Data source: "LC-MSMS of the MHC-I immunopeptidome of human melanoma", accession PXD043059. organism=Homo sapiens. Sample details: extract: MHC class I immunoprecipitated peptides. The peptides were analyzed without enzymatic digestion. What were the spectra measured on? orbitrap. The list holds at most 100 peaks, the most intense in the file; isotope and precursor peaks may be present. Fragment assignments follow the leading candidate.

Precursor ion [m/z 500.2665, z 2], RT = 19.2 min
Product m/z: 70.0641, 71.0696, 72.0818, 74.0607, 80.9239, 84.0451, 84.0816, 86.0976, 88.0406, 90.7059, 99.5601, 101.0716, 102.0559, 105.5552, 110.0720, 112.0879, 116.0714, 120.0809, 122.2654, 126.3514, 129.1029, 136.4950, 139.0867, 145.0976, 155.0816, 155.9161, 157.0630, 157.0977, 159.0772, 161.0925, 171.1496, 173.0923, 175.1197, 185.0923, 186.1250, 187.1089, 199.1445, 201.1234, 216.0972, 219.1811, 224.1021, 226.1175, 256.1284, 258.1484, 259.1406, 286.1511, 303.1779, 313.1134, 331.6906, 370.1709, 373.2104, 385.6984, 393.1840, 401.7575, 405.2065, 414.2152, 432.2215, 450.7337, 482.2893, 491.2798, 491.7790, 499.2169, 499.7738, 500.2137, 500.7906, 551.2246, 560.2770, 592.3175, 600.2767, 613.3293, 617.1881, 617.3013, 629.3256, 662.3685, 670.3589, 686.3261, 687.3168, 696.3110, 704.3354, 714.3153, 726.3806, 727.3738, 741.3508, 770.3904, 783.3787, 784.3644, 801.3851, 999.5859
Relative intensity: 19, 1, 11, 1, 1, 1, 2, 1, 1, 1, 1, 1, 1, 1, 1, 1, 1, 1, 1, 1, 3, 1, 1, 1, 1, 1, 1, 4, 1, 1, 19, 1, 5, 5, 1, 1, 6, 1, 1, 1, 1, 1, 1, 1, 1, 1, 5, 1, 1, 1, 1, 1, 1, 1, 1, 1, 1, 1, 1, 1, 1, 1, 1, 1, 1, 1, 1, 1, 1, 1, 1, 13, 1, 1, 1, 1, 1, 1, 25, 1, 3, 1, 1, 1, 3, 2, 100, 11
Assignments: y1 (175.1197) | y2 (303.1779) | y3 (432.2215) | y4 (560.2770) | y5 (617.3013) | y6 (704.3354) | y7 (801.3851) | y8++ (450.7337) | b2 (199.1445) | y2-NH3 (286.1511) | y3-H2O (414.2152) | y5-NH3 (600.2767) | y6-H2O (686.3261) | y7-H2O (783.3787) | y7-NH3 (784.3644) | a2 (171.1496) | internal-PS-CO (157.0977) | internal-PS (185.0923) | internal-PSGQ (370.1709) | internal-PSGQE (499.2169) | Imm-P (70.0641) | Imm-V (72.0818) | Imm-E-H2O (84.0451) | Imm-Q (101.0716) | Imm-E (102.0559) | Imm-R-NH3 (112.0879)
Top candidate: VVPSGQEQR - 0.99
Precursor mass error: +3.9 ppm
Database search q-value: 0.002
Protein: HLA class I histocompatibility antigen, C alpha chain (HLA-C, P10321)
Measured neutral mass: 998.518 Da
Order not fixed by the main ion series: none